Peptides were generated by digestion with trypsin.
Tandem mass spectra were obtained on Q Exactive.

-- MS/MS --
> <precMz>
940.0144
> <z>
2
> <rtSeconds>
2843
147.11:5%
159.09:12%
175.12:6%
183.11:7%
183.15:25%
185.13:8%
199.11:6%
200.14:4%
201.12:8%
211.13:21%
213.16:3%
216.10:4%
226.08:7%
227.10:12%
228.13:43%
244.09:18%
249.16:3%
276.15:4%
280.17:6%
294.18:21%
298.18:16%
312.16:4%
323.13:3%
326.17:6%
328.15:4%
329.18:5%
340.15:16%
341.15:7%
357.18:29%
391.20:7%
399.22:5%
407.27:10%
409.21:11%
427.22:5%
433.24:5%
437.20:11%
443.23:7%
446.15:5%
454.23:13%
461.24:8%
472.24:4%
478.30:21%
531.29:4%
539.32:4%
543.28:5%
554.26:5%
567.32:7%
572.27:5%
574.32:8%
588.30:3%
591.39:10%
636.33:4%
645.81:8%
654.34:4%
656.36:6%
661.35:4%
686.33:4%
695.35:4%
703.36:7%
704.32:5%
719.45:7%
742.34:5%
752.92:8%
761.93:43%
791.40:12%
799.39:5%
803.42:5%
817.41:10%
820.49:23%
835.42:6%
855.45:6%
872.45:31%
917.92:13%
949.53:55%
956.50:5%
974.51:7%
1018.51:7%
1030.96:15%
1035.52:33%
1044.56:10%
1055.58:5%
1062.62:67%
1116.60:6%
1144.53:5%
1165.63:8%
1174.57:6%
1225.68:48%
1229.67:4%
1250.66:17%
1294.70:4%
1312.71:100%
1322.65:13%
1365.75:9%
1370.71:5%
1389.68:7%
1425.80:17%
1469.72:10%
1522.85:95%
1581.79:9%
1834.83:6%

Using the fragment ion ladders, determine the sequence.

The precursor has m/z 940.0144 and charge 2+, which gives a neutral mass of 1878.014 Da.

y series, C-terminal end first, starting from the mass of water plus a proton (19.018):
y1 147.11: +128.09 = K
y2 294.18: +147.07 = F
y3 407.27: +113.09 = L/I
y4 478.30: +71.03 = A
y5 591.39: +113.09 = L/I
y6 719.45: +128.06 = Q
y7 820.49: +101.04 = T
y8 949.53: +129.04 = E
y9 1062.62: +113.09 = L/I
y10 1225.68: +163.06 = Y
y11 1312.71: +87.03 = S
y12 1425.80: +113.09 = L/I
y13 1522.85: +97.05 = P
From the last y ion to the whole peptide (MH+): 356.17 = a gap that this step does not resolve

Beginning at a proton (1.007), read the b ions from the N-terminus:
b2 228.13: +227.12 = a mass that would fit A + R, or L/I + N, or Q + V
b3 357.18: +129.05 = E
b4 454.23: +97.05 = P
b5 567.32: +113.09 = L/I
b6 654.34: +87.02 = S
b7 817.41: +163.07 = Y

Together the steps give [gap 227.12]EPLSYLETQLALFK, with each open stretch written as its mass. Leu and Ile weigh the same, so both are written L.

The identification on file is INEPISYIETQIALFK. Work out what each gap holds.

Gap 227.12 -> IN (227.127)
Its calculated mass is 1878.014 Da, and the precursor gives 1878.014.

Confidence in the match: 99%
Fragment ions: y1 +K = 147.11, y2 +F = 294.18, y3 +L = 407.27, y4 +A = 478.30, y5 +I = 591.39, y6 +Q = 719.45, y7 +T = 820.49, y8 +E = 949.53, y9 +I = 1062.62, y10 +Y = 1225.68, y11 +S = 1312.71, y12 +I = 1425.80, y13 +P = 1522.85, y13^2+ = 761.93, b2 +IN = 228.13, b3 +E = 357.18, b4 +P = 454.23, b5 +I = 567.32, b6 +S = 654.34, b7 +Y = 817.41, y11-H2O = 1294.70, y13-H2O^2+ = 752.92, b3-NH3 = 340.15, b4-NH3 = 437.20, b6-H2O = 636.33, b7-H2O = 799.39, a2 = 200.14, a3 = 329.18, a5 = 539.32, internal-IS-H2O = 183.11, internal-EP-CO = 199.11, internal-IS = 201.12, internal-NE-CO = 216.10, internal-NE-H2O = 226.08, internal-EP = 227.10, internal-NE = 244.09, internal-PIS-H2O = 280.17, internal-PIS = 298.18, internal-NEP-H2O = 323.13, internal-NEP = 341.15, internal-EPIS = 427.22, internal-PISY = 461.24, internal-IETQ = 472.24, internal-PISYI = 574.32, internal-PISYIE = 703.36